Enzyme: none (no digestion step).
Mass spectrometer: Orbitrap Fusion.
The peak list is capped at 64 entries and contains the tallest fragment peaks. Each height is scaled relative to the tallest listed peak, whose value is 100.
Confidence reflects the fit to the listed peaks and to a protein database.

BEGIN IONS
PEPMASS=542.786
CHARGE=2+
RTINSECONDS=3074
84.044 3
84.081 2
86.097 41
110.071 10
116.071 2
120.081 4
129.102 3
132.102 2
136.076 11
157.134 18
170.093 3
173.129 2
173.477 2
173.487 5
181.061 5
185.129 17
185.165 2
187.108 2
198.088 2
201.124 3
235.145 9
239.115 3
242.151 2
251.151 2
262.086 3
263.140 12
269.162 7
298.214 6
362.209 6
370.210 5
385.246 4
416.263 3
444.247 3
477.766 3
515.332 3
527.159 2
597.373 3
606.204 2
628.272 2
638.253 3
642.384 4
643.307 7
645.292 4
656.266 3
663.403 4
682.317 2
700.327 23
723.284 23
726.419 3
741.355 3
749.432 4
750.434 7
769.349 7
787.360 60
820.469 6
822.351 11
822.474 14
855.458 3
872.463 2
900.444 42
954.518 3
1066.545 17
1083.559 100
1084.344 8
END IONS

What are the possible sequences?
ALISGGTDTHL (secure, 99%)

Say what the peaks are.
y1 +L (132.102); y2 +H (269.162); y3 +T (370.210); y6 +GTD (643.307); y7 +G (700.327); y8 +S (787.360); y9 +I (900.444); b2 +AL (185.129); b3 +I (298.214); b4 +S (385.246); y2-H2O (251.151); y7-H2O (682.317); y8-H2O (769.349); a2 (157.134); IS-CO internal (173.129); IS internal (201.124); TH internal (239.115); L/I immonium (86.097); H immonium (110.071)
Likely interfering peptide: NM[Oxidation]ASFVRQL (2+), giving b2 (262.086); y3 (416.263); y4 (515.332); y6 (749.432); y7 (820.469)